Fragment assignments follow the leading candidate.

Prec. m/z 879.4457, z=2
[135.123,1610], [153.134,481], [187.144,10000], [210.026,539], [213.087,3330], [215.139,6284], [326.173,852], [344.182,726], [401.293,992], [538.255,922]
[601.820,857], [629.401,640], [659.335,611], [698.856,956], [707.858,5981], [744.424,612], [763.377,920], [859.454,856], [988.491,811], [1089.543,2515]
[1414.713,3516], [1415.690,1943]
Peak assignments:
  153.134 y1 +K(+6)
  401.293 y3 +NK(+6)
  629.401 y5 +VE
  744.424 y6 +D
  859.454 y7 +D
  988.491 y8 +E
  1089.543 y9 +T
  601.820 y10(2+) +L
  659.335 y11(2+) +D
  1414.713 y12 +P
  707.858 y12(2+)
  215.139 b2 +TL
  344.182 b3 +E
  135.123 y1-H2O
  698.856 y12-H2O(2+)
  763.377 y13-H2O(2+)
  326.173 b3-H2O
  538.255 b5-H2O
  187.144 a2
  213.087 int(PD)
Candidate sequences:
  TLEPDLTEDDVENK(+6)K(+6) (near certain)
Molecular formula: C61[13C]12H120N18O31 | Precursor mass error: -0.1 ppm | Matched intensity: 95% | Bond coverage: 11 of 14 | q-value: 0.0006 | Protein match: Transcriptional repressor p66 alpha (Gatad2a, Q8CHY6) | Protein's organism: Mus musculus | Observed mass: 1756.877 Da | Order not fixed by the main ion series: T1-L2, V11-E12, N13-K14

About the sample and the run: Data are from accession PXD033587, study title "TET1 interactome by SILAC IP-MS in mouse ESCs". The material is from Mus musculus. The digestion used trypsin. Tandem mass spectra were obtained on LTQ Orbitrap Velos by means of HCD fragmentation.